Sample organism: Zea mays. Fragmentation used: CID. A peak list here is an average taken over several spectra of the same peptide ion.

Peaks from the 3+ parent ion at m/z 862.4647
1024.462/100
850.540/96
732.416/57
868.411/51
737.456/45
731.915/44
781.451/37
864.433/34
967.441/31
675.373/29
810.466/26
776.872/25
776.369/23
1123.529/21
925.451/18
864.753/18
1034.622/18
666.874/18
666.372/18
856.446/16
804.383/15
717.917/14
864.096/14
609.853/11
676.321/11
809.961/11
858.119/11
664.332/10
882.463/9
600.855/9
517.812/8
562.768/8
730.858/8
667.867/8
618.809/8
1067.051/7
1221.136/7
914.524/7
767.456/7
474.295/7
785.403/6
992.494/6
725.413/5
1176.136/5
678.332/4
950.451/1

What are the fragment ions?
| m/z | ion |
|---|---|
| 676.321 | y5 |
| 804.383 | y6 +Q |
| 967.441 | y7 +Y |
| 1024.462 | y8 +G |
| 1123.529 | y9 +V |
| 618.809 | y10++ +L |
| 776.369 | y13++ +PSM |
| 868.411 | y15++ +PS |
| 737.456 | b7 |
| 850.540 | b8 +L |
| 474.295 | b9++ +P |
| 1034.622 | b10 +S |
| 517.812 | b10++ |
| 609.853 | b12++ +PS |
| 675.373 | b13++ +M |
| 731.915 | b14++ +L |
| 781.451 | b15++ +V |
| 809.961 | b16++ +G |
| 600.855 | b12-H2O++ |
| 666.372 | b13-H2O++ |
| 856.446 | precursor-H2O+++ |
| 666.874 | b13-H2O++ isotope |
| 732.416 | b14++ isotope |
| 776.872 | y13++ isotope |

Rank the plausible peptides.
VRPTIAVLPSPSMLVGYQDDWLK 0.99

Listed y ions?
y5, y6, y7, y8, y9, y10, y13 and y15.

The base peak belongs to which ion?
m/z 1024.462 is due to y8, that is, the last 8 residues (GYQDDWLK), charge 1+.